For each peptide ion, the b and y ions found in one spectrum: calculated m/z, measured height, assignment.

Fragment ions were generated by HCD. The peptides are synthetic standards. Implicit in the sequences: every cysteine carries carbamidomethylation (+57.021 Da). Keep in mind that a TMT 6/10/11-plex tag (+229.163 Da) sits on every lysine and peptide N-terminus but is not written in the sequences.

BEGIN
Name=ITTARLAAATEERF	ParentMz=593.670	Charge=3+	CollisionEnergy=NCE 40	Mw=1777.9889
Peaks
[166.0863, 19] y1;
[226.1186, 8] y3 2+;
[322.1874, 39] y2;
[343.2543, 44] b1;
[386.7476, 56] b5 2+;
[444.3019, 24] b2;
[451.2299, 94] y3;
[478.8082, 8] b7 2+;
[514.3267, 25] b8 2+;
[549.8453, 55] b9 2+;
[580.2725, 9] y4;
[600.3691, 43] b10 2+;
[616.3867, 32] b4;
[664.8904, 100] b11 2+;
[681.3203, 19] y5;
[718.8782, 21] y13 2+;
[729.4117, 52] b12 2+;
[752.3574, 27] y6;
[823.3945, 42] y7;
[894.4316, 45] y8;
[1007.5156, 21] y9
END

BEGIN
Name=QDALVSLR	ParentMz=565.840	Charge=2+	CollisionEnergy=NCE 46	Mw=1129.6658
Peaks
[175.1190, 86] y1;
[288.2030, 10] y2;
[358.2288, 17] b1;
[375.2350, 9] y3;
[473.2557, 89] b2;
[544.2928, 100] b3;
[587.3875, 5] y5;
[657.3769, 71] b4;
[658.4246, 46] y6;
[756.4453, 19] b5;
[773.4516, 8] y7;
[843.4774, 5] b6
END

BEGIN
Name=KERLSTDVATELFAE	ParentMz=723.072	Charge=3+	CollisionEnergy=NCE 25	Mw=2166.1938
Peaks
[148.0604, 14] y1;
[219.0975, 32] y2;
[366.1660, 14] y3;
[479.2500, 3] y4;
[644.8849, 8] b7 2+;
[694.4191, 4] b8 2+;
[729.9377, 10] b9 2+;
[780.4615, 7] b10 2+;
[844.9828, 73] b11 2+;
[901.5248, 100] b12 2+;
[975.0590, 39] b13 2+;
[1010.5776, 8] b14 2+
END

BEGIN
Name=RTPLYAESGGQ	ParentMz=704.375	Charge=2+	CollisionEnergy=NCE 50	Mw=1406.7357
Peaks
[147.0764, 100] y1;
[204.0979, 42] y2;
[261.1194, 10] y3;
[348.1514, 3] y4;
[386.2713, 47] b1;
[430.7632, 41] b5 2+;
[466.2818, 12] b6 2+;
[487.3190, 7] b2;
[530.8030, 12] b7 2+;
[584.3718, 7] b3;
[697.4558, 25] b4;
[860.5192, 12] b5;
[931.5563, 3] b6;
[1060.5989, 2] b7
END

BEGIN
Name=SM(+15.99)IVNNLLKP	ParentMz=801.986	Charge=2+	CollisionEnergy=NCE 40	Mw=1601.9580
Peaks
[317.2022, 56] b1;
[464.2376, 33] b2;
[473.3285, 100] y2;
[577.3217, 23] b3;
[586.4125, 35] y3;
[676.3901, 15] b4;
[699.4966, 16] y4;
[744.4547, 20] b9 2+;
[790.4330, 9] b5;
[813.5396, 16] y5;
[904.4760, 20] b6;
[927.5825, 17] y6;
[1017.5601, 13] b7;
[1026.6509, 12] y7;
[1130.6440, 10] b8;
[1139.7350, 6] y8
END

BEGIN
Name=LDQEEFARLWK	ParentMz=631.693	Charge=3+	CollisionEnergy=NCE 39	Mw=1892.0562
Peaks
[281.6812, 2] y2 2+;
[338.2232, 2] y3 2+;
[343.2543, 37] b1;
[376.2757, 88] y1;
[416.2737, 9] y4 2+;
[451.7923, 8] y5 2+;
[458.2812, 100] b2;
[525.3265, 67] y6 2+;
[562.3550, 94] y2;
[586.3398, 29] b3;
[589.8478, 48] y7 2+;
[609.8195, 38] b8 2+;
[654.3691, 8] y8 2+;
[666.3615, 6] b9 2+;
[675.4391, 53] y3;
[715.3824, 45] b4;
[718.3984, 70] y9 2+;
[759.4011, 7] b10 2+;
[775.9119, 31] y10 2+;
[844.4250, 57] b5;
[902.5773, 2] y5;
[991.4934, 12] b6;
[1049.6458, 1] y6;
[1062.5305, 6] b7
END

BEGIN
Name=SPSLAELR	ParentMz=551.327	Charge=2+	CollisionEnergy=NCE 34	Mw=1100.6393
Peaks
[175.1190, 35] y1;
[288.2030, 100] y2;
[317.2022, 39] b1;
[393.2294, 1] y7 2+;
[488.2827, 2] y4;
[501.2870, 6] b3;
[601.3668, 1] y5;
[614.3711, 17] b4;
[685.4082, 22] b5;
[688.3988, 3] y6;
[785.4516, 33] y7;
[814.4508, 69] b6;
[927.5349, 9] b7
END